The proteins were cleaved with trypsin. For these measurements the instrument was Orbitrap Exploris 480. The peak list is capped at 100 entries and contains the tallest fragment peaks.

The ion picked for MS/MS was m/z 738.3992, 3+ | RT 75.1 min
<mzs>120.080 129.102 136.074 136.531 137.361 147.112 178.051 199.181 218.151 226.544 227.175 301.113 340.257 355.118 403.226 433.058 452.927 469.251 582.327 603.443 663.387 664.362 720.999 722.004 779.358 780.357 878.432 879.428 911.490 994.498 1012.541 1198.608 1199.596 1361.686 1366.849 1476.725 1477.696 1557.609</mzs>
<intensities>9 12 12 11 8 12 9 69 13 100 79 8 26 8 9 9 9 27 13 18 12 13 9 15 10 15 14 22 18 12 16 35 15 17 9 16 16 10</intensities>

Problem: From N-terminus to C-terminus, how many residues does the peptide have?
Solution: A total of 21 residues.

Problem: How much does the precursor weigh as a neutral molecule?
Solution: 2212.176 Da, which is the difference m/z − 1.00728 multiplied by 3.

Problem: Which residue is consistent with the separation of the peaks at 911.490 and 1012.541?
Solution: The two peaks differ by 101.051; this matches threonine (T), residue mass 101.048.

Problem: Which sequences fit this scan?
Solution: LILLAGGVDYGETETVIHNAK - 99%

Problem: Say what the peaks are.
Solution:
| m/z | ion |
|---|---|
| 227.175 | b(2)+ |
| 199.181 | a(2)+ |
| 1198.608 | y(11)+ |
| 469.251 | y(4)+ |
| 340.257 | b(3)+ |
| 911.490 | y(8)+ |
| 1361.686 | y(12)+ |
| 1012.541 | y(9)+ |
| 1476.725 | y(13)+ |
| 582.327 | y(5)+ |
| 218.151 | y(2)+ |
| 136.074 | Imm-Y |
| 147.112 | y(1)+ |
| 129.102 | y(1)-H2O+ |

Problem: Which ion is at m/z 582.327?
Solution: Peak m/z 582.327 -> y(5)+: the last 5 residues (IHNAK), charge 1+.

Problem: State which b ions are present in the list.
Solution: b2 and b3.

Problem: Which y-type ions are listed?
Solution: y1, y2, y4, y5, y8, y9, y11, y12 and y13.

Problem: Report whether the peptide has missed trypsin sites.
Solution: None present.